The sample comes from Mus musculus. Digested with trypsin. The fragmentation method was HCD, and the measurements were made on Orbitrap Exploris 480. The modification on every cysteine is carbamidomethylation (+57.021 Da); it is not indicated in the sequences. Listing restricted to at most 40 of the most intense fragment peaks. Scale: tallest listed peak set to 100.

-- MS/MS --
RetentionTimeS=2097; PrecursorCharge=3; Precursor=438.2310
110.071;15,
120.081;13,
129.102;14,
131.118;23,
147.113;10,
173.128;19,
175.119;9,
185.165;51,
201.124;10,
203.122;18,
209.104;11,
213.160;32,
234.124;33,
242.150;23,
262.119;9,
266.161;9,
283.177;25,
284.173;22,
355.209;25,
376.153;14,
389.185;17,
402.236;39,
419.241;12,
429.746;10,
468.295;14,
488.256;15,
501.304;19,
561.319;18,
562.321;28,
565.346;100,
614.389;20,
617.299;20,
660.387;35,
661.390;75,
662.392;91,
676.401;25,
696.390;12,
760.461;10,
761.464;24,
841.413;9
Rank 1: LQM[+15.9949]VEMPLAHK (prob. 0.99)
Molecular formula: C57H97N15O16S2
Precursor mass error: +2.5 ppm
Protein match: Serpin H1 (Serpinh1, P19324)
Precursor neutral mass: 1311.671 Da
Identified fragments: 147.11 -> y1 | 284.17 -> y2 | 355.21 -> y3 | 468.30 -> y4 | 565.35 -> y5 | 283.18 -> y5^2 | 696.39 -> y6 | 242.15 -> b2 | 389.19 -> b3 | 488.26 -> b4 | 617.30 -> b5 | 129.10 -> y1-18 | 266.16 -> y2-18 | 376.15 -> int(M[+15.9949]VE) | 419.24 -> int(PLAH) | 110.07 -> Imm-H